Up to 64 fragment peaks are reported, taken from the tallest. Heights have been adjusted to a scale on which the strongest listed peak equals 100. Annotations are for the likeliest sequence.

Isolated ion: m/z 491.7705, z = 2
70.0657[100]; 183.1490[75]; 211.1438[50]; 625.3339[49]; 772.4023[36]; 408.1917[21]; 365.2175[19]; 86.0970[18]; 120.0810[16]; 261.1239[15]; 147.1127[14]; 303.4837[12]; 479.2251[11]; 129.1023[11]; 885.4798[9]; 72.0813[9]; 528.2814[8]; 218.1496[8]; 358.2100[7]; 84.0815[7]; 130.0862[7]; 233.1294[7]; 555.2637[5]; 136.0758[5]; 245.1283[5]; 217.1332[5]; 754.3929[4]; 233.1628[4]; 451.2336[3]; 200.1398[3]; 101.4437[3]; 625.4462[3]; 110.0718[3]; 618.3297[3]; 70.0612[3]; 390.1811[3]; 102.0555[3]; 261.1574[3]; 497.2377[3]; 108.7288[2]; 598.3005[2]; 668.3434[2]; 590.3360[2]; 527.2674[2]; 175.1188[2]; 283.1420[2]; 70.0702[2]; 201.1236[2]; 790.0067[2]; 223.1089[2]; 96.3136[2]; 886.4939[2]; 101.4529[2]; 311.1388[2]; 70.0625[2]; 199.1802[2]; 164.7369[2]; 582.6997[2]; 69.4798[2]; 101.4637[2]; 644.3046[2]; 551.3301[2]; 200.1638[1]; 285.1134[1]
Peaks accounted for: y(1)+ 147.1127; y(2)+ 218.1496; y(3)+ 365.2175; y(4)+ 528.2814; y(5)+ 625.3339; y(6)+ 772.4023; y(7)+ 885.4798; b(2)+ 211.1438; b(3)+ 358.2100; b(5)+ 618.3297; y(1)-H2O+ 129.1023; y(1)-NH3+ 130.0862; y(2)-H2O+ 200.1398; y(2)-NH3+ 201.1236; a(2)+ 183.1490; a(5)+ 590.3360; FP-CO internal 217.1332; PY-CO internal 233.1294; LF-CO internal 233.1628; FP internal 245.1283; PY internal 261.1239; LF internal 261.1574; YF-CO internal 283.1420; YF internal 311.1388; FPY internal 408.1917; PYFA internal 479.2251; FPYF internal 555.2637; immonium P 70.0657; immonium K-NH3 84.0815; immonium L/I 86.0970; immonium F 120.0810; immonium Y 136.0758
First choice: PLFPYFAK
Confidence in the match: strong, 90%
Not ruled out: n/a
PTMs: none
Chemical formula: C52H71N9O10
Mass error: -6.0 ppm
Share of listed intensity explained: 86%
Species: Drosophila melanogaster
Measured neutral mass: 981.526 Da
Residues whose order the peaks leave open: none

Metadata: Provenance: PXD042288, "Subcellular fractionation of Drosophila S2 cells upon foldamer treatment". Sampled organism(s): Drosophila melanogaster. The sample was digested using trypsin. Mass spectrometer: Q Exactive HF. Fragmentation method: HCD.